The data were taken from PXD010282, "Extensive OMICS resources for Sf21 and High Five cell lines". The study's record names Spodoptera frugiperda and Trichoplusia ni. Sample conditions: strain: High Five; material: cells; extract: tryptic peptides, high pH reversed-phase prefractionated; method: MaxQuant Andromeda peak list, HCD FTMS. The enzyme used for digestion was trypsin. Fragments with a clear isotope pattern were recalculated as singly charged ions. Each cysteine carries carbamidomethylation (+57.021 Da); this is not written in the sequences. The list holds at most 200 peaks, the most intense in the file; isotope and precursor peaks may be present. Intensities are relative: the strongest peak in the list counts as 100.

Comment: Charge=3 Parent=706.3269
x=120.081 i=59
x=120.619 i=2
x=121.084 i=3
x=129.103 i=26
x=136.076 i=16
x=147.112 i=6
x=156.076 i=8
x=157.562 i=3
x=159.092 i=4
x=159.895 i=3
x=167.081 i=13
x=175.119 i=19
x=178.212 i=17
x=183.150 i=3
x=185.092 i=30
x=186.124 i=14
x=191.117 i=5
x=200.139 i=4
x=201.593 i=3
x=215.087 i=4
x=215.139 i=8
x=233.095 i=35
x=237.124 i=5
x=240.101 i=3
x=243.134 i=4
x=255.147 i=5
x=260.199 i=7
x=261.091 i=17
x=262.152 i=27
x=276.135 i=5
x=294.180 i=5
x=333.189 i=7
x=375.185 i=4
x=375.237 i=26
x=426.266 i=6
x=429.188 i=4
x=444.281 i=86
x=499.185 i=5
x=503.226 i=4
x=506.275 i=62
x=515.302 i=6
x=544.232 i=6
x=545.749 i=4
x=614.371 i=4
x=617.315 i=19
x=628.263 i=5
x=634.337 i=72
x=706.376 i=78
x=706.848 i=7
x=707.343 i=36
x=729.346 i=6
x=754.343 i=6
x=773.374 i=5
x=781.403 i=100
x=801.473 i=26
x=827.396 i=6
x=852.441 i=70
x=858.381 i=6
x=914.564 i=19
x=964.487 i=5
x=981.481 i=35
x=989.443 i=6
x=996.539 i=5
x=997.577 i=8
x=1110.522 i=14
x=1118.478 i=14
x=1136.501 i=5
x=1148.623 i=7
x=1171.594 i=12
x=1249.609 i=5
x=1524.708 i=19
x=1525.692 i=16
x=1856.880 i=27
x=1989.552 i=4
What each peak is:
781.403: y(6)
634.337: y(5)
852.441: y(7)
506.275: y(4)
120.081: imm(F)
981.481: y(8)
233.095: a(2)
1856.880: y(16)
262.152: y(2)
375.237: y(3)
617.315: y(5)-NH3
1524.708: y(13)
175.119: y(1)
261.091: b(2)
1118.478: b(10)-H2O
1110.522: y(9)
186.124: GK internal
989.443: b(9)-H2O
754.343: y(13)-NH3²⁺
276.135: FQ internal
1136.501: b(10)
773.374: b(7)-H2O
121.084: imm(F) iso1
Match: EMFGKPTSEEEAFQMLSR [firm]
PTMs: none | Elemental formula: C91H141N23O31S2 | Calculated mass: 2115.9605 Da | Precursor error: -0.8 ppm | Share of listed intensity explained: 53% | Protein: Uncharacterized protein LOC113493066 (LOC113493066, A0A7E5VEI3) | Location: 94-111 | Observed mass: 2115.959 Da